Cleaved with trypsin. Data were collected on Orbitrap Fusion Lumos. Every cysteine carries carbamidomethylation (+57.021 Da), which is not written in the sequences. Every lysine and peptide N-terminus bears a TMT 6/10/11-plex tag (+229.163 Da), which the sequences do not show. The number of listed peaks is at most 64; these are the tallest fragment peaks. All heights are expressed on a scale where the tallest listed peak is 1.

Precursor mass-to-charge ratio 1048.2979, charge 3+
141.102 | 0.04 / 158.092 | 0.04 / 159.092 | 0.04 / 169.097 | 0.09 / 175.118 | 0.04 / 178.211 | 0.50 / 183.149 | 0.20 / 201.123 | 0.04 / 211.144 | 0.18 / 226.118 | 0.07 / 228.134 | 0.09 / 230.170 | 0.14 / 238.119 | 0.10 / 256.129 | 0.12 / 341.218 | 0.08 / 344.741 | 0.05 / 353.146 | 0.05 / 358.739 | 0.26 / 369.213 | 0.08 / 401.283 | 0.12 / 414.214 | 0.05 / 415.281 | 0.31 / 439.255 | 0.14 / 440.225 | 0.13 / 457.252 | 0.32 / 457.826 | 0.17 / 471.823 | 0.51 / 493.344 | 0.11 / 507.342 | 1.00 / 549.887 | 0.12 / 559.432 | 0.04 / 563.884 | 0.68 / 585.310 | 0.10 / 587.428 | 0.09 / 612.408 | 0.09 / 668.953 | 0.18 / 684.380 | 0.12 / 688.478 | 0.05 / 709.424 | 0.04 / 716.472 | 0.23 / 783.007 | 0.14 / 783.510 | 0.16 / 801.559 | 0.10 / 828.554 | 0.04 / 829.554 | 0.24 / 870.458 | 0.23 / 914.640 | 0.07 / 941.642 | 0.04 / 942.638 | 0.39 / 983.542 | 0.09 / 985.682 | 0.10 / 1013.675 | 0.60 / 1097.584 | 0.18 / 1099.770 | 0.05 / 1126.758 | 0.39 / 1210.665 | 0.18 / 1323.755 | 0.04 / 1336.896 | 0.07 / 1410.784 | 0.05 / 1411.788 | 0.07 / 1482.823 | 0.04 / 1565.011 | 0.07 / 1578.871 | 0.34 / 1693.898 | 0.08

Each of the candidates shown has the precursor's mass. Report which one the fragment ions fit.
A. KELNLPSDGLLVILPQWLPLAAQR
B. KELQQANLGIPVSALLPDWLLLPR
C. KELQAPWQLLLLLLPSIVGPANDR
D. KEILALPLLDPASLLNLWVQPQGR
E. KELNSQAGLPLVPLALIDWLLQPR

Choice D, KEILALPLLDPASLLNLWVQPQGR. Matching b and y ions: 6 for A, 6 for B, 7 for C, 28 for D and 6 for E.

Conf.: 99%
Annotation: 175.118 = y1; 457.252 = y4; 585.310 = y5; 684.380 = y6; 870.458 = y7; 983.542 = y8; 1097.584 = y9; 1210.665 = y10; 1323.755 = y11; 1410.784 = y12; 1578.871 = y14; 1693.898 = y15; 587.428 = b1; 716.472 = b2; 358.739 = b2(2+); 829.554 = b3; 415.281 = b3(2+); 942.638 = b4; 471.823 = b4(2+); 1013.675 = b5; 507.342 = b5(2+); 1126.758 = b6; 563.884 = b6(2+); 612.408 = b7(2+); 1336.896 = b8; 668.953 = b8(2+); 1565.011 = b10; 783.007 = b10(2+); 158.092 = y1-NH3; 440.225 = y4-NH3; 559.432 = a1; 688.478 = a2; 801.559 = a3; 914.640 = a4; 985.682 = a5; 141.102 = int(PA-CO); 169.097 = int(PA); 183.149 = int(LP-CO); 201.123 = int(SL); 211.144 = int(LP); 226.118 = int(QP); 228.134 = int(LN); 238.119 = int(PAS-H2O); 256.129 = int(PAS); 341.218 = int(LLN); 369.213 = int(PASL); 414.214 = int(NLW); 439.255 = int(PLLD); 159.092 = immonium W; 230.170 = tag ion; 783.510 = b10(2+) isotope; 1411.788 = y12 isotope